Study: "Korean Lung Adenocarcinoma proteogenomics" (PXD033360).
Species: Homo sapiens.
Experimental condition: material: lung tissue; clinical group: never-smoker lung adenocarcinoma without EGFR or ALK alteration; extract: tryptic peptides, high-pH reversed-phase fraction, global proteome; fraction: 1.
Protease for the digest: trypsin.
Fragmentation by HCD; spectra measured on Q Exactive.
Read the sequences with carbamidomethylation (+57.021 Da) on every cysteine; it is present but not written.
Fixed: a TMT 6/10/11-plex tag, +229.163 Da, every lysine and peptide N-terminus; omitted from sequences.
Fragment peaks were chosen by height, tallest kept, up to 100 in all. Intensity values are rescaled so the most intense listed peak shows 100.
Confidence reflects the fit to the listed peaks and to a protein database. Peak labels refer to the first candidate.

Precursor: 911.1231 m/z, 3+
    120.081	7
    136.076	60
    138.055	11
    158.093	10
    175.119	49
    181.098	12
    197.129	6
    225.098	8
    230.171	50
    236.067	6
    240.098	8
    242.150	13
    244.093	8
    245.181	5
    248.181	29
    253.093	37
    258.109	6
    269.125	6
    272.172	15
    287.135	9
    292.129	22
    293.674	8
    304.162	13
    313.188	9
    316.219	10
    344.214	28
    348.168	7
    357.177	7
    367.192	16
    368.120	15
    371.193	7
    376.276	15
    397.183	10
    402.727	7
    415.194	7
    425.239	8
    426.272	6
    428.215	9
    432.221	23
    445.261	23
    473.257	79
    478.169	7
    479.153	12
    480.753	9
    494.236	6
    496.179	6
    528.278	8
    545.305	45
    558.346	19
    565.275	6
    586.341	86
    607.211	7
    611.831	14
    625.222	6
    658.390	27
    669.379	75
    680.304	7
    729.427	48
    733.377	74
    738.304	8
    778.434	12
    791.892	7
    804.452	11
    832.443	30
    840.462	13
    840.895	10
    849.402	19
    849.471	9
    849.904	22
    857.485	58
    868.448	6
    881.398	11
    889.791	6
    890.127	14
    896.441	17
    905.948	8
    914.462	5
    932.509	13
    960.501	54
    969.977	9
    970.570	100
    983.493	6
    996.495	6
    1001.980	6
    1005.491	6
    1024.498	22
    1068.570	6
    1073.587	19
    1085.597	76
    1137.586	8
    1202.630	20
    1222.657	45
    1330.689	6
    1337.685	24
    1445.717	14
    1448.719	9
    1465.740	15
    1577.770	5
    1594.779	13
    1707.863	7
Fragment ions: 136.076 (Imm-Y), 158.093 (y1-NH3+), 175.119 (y1+), 225.098 (internal-DH-CO), 230.171 (whole tag), 240.098 (internal-EQ-H2O), 242.150 (internal-QL), 244.093 (internal-QD), 253.093 (internal-DH), 258.109 (internal-EQ), 287.135 (y2-NH3+), 292.129 (internal-YQ), 304.162 (y2+), 313.188 (internal-LQA), 316.219 (a1+), 344.214 (b1+), 357.177 (internal-DLQ), 368.120 (internal-DHD), 371.193 (internal-QLE), 415.194 (y3-NH3+), 426.272 (internal-LQAI), 428.215 (internal-DLQA), 432.221 (y3+), 445.261 (a2+), 473.257 (b2+), 494.236 (internal-HDLQ), 496.179 (internal-QDHD), 528.278 (y4-NH3+), 545.305 (y4+), 558.346 (a3+), 586.341 (b3+), 611.831 (y10++), 658.390 (y5+), 669.379 (b4-CH4SO+), 729.427 (y6+), 733.377 (b4+), 832.443 (b5-CH4SO+), 840.462 (y7-NH3+), 857.485 (y7+), 868.448 (a5+), 881.398 (b12++), 889.791 (precursor-CH4SO+++), 890.127 (precursor-CH4SO+++ isotope), 896.441 (b5+), 960.501 (b6-CH4SO+), 970.570 (y8+), 1001.980 (b14++), 1024.498 (b6+), 1068.570 (y9-NH3+), 1073.587 (b7-CH4SO+), 1085.597 (y9+), 1137.586 (b7+), 1202.630 (b8-CH4SO+), 1222.657 (y10+), 1330.689 (b9-CH4SO+), 1337.685 (y11+), 1445.717 (b10-CH4SO+), 1448.719 (y12-NH3+), 1465.740 (y12+), 1577.770 (y13-NH3+), 1594.779 (y13+), 1707.863 (y14+)
Ranked matches:
* NELM[Oxidation]YQLEQDHDLQAILQER (99%)
PTMs: oxidation on M4
Precursor error: -0.4 ppm
Intensity explained: 81%
From protein: ATP-dependent RNA helicase A (DHX9, Q08211)
Position in protein: 366-385
Taxon: Homo sapiens
Precursor neutral mass: 2730.347 Da